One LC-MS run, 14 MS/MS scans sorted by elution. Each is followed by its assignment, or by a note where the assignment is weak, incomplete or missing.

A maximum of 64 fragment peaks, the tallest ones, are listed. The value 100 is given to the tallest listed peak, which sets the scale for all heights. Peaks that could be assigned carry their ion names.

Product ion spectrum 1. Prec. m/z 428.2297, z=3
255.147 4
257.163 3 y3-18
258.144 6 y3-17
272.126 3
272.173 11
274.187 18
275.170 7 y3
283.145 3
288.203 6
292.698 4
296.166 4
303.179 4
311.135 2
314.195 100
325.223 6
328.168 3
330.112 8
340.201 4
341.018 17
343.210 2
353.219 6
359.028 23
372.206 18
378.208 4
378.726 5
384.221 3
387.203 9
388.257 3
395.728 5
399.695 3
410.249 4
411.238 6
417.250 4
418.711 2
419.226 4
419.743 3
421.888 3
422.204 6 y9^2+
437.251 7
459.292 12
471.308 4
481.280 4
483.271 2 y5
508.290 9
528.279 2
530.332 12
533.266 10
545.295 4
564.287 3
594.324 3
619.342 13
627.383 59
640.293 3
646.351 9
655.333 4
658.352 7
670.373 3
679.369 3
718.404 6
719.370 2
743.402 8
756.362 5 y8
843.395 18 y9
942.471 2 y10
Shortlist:
  IINVSSDAHAAGK | 90%

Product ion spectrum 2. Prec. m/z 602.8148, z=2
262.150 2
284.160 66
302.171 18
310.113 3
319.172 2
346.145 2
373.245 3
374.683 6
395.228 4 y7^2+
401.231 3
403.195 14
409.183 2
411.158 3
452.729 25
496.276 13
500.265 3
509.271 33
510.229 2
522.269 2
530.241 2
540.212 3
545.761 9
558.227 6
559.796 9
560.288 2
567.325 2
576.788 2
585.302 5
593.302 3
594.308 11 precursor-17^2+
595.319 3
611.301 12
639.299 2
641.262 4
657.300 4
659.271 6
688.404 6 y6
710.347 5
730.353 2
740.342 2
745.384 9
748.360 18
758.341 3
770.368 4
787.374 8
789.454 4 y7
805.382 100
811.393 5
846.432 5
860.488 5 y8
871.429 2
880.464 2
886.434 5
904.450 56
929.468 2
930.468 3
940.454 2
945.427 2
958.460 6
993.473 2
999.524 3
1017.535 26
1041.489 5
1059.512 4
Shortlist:
  GASEATPMVITK | 90%
Looks chimeric with: STLVGHDTFTK (2+), giving 302.171 is b3, 496.276 is y4, 595.319 is b6, 611.301 is y5, 710.347 is b7, 748.360 is y6, 805.382 is y7, 811.393 is b8, 904.450 is y8, 958.460 is b9, 1017.535 is y9, 1059.512 is b10

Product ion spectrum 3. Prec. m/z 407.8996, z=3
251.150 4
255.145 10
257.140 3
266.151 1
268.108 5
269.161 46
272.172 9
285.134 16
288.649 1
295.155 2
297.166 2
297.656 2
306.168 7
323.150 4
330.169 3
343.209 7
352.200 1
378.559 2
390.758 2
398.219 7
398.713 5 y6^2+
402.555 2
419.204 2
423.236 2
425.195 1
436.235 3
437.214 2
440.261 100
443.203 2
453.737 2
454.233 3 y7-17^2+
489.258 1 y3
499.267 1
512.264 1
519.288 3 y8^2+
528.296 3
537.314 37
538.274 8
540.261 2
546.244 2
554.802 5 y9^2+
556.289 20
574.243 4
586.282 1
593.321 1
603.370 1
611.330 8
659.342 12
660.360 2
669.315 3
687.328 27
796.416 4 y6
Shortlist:
  LALQHGLWQR | 90%
Looks chimeric with: FHLTGMPPAPR (3+), giving 272.172 is y2, 285.134 is b2, 343.209 is y3, 398.219 is b3, 440.261 is y4, 499.267 is b4, 537.314 is y5, 556.289 is b5, 687.328 is b6

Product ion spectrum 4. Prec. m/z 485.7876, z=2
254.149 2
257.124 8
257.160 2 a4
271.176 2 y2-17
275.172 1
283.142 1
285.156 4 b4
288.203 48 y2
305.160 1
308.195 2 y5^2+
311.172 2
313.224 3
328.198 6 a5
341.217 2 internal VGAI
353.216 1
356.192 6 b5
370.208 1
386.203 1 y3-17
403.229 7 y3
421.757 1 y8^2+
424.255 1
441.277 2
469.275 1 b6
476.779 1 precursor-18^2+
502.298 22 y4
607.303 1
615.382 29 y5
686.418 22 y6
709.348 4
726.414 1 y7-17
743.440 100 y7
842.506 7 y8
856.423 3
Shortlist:
  GAVGAIVDLR | 99%

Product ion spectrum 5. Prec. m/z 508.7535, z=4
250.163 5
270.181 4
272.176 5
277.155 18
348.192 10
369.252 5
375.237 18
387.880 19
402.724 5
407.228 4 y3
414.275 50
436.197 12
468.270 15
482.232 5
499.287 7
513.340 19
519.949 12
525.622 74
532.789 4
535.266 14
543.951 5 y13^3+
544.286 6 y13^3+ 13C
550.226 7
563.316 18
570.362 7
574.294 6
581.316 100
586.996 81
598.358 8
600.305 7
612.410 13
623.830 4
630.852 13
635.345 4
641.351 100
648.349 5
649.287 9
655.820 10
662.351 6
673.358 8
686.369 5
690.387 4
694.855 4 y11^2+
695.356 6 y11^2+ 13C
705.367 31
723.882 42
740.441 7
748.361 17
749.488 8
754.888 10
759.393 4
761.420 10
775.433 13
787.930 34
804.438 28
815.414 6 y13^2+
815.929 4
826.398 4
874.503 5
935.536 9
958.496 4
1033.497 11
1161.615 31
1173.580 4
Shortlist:
  DTWLQLHYTDHSKPYK | 60%
Looks chimeric with: LYAIKGEVPEGEHVVPLGK (4+), giving 277.155 is b2, 348.192 is b3, 513.340 is y5, 612.410 is y6, 775.433 is b7, 874.503 is b8, 935.536 is y9

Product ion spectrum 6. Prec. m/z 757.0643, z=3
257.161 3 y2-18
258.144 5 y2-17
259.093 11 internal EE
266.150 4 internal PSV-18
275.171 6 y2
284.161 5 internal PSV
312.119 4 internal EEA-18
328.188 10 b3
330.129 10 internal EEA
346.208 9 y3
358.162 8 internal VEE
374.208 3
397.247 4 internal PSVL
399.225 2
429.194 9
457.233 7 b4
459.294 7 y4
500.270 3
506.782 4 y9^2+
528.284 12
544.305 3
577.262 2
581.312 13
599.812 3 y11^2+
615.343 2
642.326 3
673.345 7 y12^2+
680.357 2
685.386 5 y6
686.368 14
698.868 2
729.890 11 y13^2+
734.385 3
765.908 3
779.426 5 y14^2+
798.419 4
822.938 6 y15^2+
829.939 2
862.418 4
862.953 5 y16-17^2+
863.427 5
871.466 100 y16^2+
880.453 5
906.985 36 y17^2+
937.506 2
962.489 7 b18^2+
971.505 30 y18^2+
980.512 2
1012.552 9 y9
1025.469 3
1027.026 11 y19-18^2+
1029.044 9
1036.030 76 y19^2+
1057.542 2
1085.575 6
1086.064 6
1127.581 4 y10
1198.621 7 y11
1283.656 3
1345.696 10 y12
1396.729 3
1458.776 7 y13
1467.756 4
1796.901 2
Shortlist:
  VVEEAPSVLFADGRNPELAQK | 99%

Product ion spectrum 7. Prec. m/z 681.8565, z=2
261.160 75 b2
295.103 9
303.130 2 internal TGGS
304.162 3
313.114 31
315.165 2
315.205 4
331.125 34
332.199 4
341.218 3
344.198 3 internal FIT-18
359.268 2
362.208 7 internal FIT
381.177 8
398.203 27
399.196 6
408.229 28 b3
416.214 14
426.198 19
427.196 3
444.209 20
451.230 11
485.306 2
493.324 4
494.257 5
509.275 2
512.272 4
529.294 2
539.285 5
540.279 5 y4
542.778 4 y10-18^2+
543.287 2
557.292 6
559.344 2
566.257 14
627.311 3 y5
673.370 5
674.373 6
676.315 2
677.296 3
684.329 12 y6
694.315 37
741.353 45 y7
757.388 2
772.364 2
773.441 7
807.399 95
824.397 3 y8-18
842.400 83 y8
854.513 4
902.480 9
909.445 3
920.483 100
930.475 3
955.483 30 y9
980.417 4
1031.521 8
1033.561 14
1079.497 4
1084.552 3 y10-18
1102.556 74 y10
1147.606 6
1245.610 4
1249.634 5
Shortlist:
  FIFITGGSYTTR | 99%

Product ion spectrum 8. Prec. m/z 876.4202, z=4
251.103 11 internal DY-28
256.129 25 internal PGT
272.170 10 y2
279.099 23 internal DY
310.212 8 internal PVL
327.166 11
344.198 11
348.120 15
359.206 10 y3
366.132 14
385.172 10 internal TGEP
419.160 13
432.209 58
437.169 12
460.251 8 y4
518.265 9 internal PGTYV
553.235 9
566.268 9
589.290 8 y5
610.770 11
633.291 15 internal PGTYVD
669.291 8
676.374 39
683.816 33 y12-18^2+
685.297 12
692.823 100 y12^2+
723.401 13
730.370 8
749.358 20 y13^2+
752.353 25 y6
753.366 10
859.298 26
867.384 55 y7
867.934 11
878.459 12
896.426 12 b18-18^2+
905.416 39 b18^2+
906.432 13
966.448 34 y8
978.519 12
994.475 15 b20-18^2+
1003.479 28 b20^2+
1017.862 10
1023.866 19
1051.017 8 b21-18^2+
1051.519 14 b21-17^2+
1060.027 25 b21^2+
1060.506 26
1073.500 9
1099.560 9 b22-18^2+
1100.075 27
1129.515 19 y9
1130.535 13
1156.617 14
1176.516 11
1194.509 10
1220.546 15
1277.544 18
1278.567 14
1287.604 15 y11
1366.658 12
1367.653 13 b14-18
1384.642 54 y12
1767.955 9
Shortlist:
  QDTTGQAEIELAAGHTGEPVLPGTYVDYETSPR | 90%

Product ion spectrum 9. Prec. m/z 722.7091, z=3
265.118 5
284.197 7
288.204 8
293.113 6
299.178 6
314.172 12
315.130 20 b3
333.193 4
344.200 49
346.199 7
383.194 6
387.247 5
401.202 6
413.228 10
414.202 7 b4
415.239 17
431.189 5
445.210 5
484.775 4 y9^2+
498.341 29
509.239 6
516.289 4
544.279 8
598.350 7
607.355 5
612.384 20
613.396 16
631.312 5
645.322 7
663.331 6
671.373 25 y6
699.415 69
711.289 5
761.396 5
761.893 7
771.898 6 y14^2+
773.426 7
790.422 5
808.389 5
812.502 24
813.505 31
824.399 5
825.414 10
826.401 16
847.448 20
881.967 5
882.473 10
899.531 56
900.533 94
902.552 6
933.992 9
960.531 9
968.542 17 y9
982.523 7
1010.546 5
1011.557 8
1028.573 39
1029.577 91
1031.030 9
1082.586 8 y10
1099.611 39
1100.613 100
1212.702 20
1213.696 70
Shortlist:
  NAEVPLPSEFNPSIPQGLEK | 90%
Looks chimeric with: MVLAESISNPLLR (2+), giving 288.204 is y2, 344.200 is b3, 415.239 is b4, 498.341 is y4, 544.279 is b5, 612.384 is y5, 631.312 is b6, 699.415 is y6, 812.502 is y7, 899.531 is y8, 1028.573 is y9, 1099.611 is y10, 1212.702 is y11

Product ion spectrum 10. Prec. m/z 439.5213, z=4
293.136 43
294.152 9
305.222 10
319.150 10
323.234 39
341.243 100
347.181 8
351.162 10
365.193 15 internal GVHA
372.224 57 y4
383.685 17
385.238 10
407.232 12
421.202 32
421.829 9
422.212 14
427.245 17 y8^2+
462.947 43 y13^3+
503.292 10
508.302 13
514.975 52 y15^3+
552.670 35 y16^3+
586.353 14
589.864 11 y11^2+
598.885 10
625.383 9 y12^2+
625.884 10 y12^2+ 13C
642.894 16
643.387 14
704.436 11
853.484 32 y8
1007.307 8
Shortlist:
  VLGVHALLVPLRDPAGK | 90%

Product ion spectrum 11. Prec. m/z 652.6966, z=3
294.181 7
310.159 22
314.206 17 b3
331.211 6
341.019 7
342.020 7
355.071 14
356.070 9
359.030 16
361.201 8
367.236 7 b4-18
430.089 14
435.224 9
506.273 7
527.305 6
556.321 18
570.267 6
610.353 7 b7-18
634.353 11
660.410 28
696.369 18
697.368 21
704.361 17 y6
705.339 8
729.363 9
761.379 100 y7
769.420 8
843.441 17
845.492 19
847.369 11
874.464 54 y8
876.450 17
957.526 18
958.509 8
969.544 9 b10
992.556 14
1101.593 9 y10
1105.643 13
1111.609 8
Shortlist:
  TVIATAAVQNLLGGEETIR | 90%

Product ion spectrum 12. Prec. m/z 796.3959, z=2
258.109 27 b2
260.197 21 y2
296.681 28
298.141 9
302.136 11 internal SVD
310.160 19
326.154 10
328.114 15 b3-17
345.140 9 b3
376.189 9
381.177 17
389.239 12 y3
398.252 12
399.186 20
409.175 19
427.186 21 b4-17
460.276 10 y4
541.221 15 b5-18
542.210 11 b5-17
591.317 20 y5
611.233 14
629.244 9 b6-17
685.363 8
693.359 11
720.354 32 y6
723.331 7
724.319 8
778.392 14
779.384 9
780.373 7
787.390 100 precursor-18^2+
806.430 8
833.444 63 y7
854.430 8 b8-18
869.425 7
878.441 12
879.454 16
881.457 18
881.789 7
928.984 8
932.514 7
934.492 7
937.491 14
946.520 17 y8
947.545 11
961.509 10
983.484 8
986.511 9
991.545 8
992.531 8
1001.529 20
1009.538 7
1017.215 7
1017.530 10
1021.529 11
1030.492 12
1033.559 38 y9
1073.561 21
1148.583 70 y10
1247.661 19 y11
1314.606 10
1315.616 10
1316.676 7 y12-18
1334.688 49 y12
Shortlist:
  QESVDSILEMAELK | 99%

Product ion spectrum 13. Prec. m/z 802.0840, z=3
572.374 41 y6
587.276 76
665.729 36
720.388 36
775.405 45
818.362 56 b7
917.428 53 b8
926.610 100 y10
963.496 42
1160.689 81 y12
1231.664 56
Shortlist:
  C[Carbamidomethyl]PVSTIC[Carbamidomethyl]VGQAASM[Oxidation]GALLLLAGAK | 60%

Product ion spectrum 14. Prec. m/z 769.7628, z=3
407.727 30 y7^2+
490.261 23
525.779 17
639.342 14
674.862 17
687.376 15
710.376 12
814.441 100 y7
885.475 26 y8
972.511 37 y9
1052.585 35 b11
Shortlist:
  LIGELLGPGAMLAVSAPLDTVNR | 60%

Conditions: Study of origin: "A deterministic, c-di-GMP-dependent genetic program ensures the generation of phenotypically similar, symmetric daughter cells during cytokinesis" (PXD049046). This sample is of Myxococcus xanthus origin. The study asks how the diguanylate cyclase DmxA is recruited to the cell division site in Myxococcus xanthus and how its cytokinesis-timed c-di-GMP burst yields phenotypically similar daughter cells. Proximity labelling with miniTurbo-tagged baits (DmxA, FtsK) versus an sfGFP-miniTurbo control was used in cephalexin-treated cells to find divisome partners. Conditions of this sample: material: cells; treatment: biotin 100 µM and cephalexin 35 µg/ml; time: 4 h; medium: 1% CTT liquid medium; extract: streptavidin enrichment of biotinylated proteins, on-bead tryptic digest. The digest was prepared with trypsin. Fragmentation by HCD; spectra measured on Orbitrap Exploris 480.